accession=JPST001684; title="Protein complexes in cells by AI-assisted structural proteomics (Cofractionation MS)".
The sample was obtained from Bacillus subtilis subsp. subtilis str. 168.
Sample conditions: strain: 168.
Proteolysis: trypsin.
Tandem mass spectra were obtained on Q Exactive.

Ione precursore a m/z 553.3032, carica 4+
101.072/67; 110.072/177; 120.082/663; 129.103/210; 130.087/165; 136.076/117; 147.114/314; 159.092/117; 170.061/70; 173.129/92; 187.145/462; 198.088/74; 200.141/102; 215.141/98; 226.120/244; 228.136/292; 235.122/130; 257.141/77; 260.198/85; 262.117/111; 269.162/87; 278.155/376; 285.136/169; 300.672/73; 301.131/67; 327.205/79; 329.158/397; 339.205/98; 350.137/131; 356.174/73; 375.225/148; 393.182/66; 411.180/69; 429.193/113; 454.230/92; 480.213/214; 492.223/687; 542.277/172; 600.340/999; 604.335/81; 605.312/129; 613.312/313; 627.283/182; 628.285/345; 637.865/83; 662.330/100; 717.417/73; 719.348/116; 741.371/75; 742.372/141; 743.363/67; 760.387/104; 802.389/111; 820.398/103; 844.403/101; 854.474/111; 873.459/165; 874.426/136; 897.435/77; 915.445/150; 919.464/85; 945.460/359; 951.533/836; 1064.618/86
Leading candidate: RGDYLGGTVQVIPHITNELK, 99%
Modified residues: none | Elemental formula: C98H160N28O30 | Calculated mass: 2209.1855 Da | Share of listed intensity explained: 38% | Cleavages seen: 14 of 19 | Protein: CTP synthase (pyrG, P13242) | Position in protein: 104-123 | Organism: Bacillus subtilis | Precursor neutral mass: 2209.184 Da
Annotation:
147.114	y1
260.198	y2
604.335	y5
717.417	y6
854.474	y7
951.533	y8
1064.618	y9
329.158	b3
492.223	b4
605.312	b5
662.330	b6
719.348	b7
820.398	b8
919.464	b9
129.103	y1-H2O
130.087	y1-NH3
637.865	y11-NH3(2+)
802.389	b8-H2O
228.136	LGG internal
327.205	VQV internal
101.072	imm(Q)
110.072	imm(H)
136.076	imm(Y)